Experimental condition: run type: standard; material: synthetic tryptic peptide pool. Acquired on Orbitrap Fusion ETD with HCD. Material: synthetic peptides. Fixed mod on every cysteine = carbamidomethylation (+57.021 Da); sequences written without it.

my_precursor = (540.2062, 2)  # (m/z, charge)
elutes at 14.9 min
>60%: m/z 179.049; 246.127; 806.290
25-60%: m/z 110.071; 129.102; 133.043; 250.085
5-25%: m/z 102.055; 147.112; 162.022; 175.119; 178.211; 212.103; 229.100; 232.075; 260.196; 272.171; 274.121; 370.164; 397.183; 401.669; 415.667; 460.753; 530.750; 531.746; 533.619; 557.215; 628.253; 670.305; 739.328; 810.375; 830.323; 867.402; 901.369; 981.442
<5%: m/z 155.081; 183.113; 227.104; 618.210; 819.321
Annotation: y1 +C (179.049) | y2 +A (250.085) | y5 +HAC (618.210) | y7 +ST (806.290) | b2 +CL (274.121) | b7 (830.323) | b7^2 (415.667) | b8 +A (901.369) | y2-H2O (232.075) | a1 (133.043) | a2 (246.127) | int STHA (397.183) | immonium H (110.071)
Top hit: CLSTHACAC
Match confidence: confident, 99%
Elemental formula: C40H66N14O15S3
Matched intensity: 62%
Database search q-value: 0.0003
Neutral mass: 1078.398 Da